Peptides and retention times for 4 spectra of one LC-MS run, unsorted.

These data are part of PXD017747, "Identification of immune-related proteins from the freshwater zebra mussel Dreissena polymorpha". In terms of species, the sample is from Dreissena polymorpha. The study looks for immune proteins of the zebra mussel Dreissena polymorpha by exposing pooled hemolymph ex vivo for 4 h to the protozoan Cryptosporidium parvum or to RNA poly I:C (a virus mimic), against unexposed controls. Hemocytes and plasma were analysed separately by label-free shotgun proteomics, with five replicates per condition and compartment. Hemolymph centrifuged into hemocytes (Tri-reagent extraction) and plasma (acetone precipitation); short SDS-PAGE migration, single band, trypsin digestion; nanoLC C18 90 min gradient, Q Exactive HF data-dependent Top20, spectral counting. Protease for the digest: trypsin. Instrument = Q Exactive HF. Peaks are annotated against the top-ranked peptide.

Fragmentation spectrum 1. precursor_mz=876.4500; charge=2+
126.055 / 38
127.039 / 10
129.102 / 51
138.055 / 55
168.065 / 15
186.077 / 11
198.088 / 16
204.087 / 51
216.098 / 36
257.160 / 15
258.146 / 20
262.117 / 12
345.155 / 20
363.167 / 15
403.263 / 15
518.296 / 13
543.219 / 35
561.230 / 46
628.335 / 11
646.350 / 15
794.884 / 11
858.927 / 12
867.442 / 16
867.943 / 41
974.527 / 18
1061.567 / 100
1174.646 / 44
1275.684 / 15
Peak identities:
403.263 → y3+
518.296 → y4+
646.350 → y5+
974.527 → y8+
1061.567 → y9+
1174.646 → y10+
1275.684 → y11+
216.098 → b2+
363.167 → b3+
129.102 → y1-H2O+
257.160 → y2-H2O+
258.146 → y2-NH3+
628.335 → y5-H2O+
198.088 → b2-H2O+
345.155 → b3-H2O+
561.230 → b5-NH3+
794.884 → b14-NH3++
867.442 → precursor-H2O++
867.943 → precursor-NH3++
262.117 → internal-FN
Top candidate: QSFNTLSNTLQDKQK
Match confidence: 99%
Eluted at 39.9 min

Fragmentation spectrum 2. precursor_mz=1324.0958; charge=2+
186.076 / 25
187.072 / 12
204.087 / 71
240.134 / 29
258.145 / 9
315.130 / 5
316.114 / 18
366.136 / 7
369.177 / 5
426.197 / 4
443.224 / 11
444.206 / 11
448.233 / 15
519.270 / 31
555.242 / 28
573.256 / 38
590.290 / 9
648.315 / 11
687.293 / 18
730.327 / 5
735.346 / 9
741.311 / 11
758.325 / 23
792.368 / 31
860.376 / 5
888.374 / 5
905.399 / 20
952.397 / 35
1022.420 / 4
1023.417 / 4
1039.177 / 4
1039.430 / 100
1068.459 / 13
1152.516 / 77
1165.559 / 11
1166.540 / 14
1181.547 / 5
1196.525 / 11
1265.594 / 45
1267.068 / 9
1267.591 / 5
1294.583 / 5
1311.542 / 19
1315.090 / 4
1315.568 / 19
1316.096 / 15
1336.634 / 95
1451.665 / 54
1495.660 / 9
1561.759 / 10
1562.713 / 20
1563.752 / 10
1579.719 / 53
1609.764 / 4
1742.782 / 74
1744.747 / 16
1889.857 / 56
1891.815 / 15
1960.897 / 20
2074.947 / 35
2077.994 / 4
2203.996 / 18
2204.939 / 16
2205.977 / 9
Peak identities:
448.233 → y3+
519.270 → y4+
648.315 → y5+
735.346 → y6+
792.368 → y7+
952.397 → y8+
1039.430 → y9+
1152.516 → y10+
1265.594 → y11+
1336.634 → y12+
1451.665 → y13+
1579.719 → y14+
1742.782 → y15+
1889.857 → y16+
1960.897 → y17+
2074.947 → y18+
2203.996 → y19+
1166.540 → y20++
187.072 → b2+
316.114 → b3+
444.206 → b4+
573.256 → b5+
687.293 → b6+
758.325 → b7+
905.399 → b8+
1068.459 → b9+
1196.525 → b10+
1311.542 → b11+
1495.660 → b13+
1562.713 → y14-NH3+
426.197 → b4-H2O+
555.242 → b5-H2O+
741.311 → b7-NH3+
888.374 → b8-NH3+
1315.090 → precursor-H2O++
1315.568 → precursor-NH3++
240.134 → internal-EK-H2O
258.145 → internal-EK
315.130 → internal-ENA
443.224 → internal-KENA
Top candidate: DAEKENAFYQDALLSC(+57.02)GSEAC(+57.02)LR
Match confidence: 99%
Eluted at 68.4 min

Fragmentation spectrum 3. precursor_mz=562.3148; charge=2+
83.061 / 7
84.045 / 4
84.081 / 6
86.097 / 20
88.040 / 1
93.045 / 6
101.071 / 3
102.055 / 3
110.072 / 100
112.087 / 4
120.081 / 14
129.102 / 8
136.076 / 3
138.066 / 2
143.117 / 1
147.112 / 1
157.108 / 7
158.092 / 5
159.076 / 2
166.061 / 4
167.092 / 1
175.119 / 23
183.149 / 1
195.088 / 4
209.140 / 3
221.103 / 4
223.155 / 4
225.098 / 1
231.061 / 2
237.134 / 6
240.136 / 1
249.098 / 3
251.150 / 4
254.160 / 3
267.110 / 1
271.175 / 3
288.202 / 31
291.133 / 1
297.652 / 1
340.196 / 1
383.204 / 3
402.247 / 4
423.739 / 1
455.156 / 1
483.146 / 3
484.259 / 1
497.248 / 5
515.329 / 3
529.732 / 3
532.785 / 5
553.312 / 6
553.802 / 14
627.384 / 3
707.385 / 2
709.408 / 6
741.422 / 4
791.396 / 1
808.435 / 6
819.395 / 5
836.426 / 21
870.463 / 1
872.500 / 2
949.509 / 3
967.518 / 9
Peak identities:
175.119 → y1+
288.202 → y2+
627.384 → y5+
741.422 → y6+
870.463 → y7+
967.518 → y8+
484.259 → y8++
254.160 → b2+
383.204 → b3+
497.248 → b4+
297.652 → b5++
707.385 → b6+
836.426 → b7+
949.509 → b8+
157.108 → y1-H2O+
158.092 → y1-NH3+
271.175 → y2-NH3+
237.134 → b2-NH3+
819.395 → b7-NH3+
808.435 → a7+
553.312 → precursor-H2O++
553.802 → precursor-NH3++
84.045 → immonium E-H2O
86.097 → immonium L/I
102.055 → immonium E
112.087 → immonium R-NH3
Top candidate: RPENPIEIR
Match confidence: 99%
Eluted at 30.8 min

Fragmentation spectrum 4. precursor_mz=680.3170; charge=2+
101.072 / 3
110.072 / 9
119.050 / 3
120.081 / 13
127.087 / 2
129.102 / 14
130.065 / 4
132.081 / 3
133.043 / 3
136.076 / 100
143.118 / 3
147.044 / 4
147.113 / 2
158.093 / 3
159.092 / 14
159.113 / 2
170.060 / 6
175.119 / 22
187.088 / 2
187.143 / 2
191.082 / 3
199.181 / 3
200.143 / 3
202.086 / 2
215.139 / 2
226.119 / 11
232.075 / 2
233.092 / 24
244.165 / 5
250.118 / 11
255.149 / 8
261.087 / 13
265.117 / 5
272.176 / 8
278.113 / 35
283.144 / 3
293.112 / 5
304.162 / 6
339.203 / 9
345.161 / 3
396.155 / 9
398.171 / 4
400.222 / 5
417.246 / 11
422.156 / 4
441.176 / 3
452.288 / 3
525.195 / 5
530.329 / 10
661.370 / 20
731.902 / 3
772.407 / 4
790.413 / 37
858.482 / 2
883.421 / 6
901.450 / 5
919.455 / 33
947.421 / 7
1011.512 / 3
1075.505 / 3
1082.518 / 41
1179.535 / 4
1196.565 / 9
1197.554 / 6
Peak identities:
175.119 → y1+
304.162 → y2+
417.246 → y3+
530.329 → y4+
661.370 → y5+
790.413 → y6+
919.455 → y7+
1082.518 → y8+
1196.565 → y9+
278.113 → b2+
441.176 → b3+
158.093 → y1-NH3+
400.222 → y3-NH3+
772.407 → y6-H2O+
901.450 → y7-H2O+
1179.535 → y9-NH3+
261.087 → b2-NH3+
250.118 → a2+
265.117 → internal-YE-CO
293.112 → internal-YE
422.156 → internal-YEE
136.076 → immonium Y
Top candidate: YNYEEMLLER
Match confidence: 99%
Eluted at 68.4 min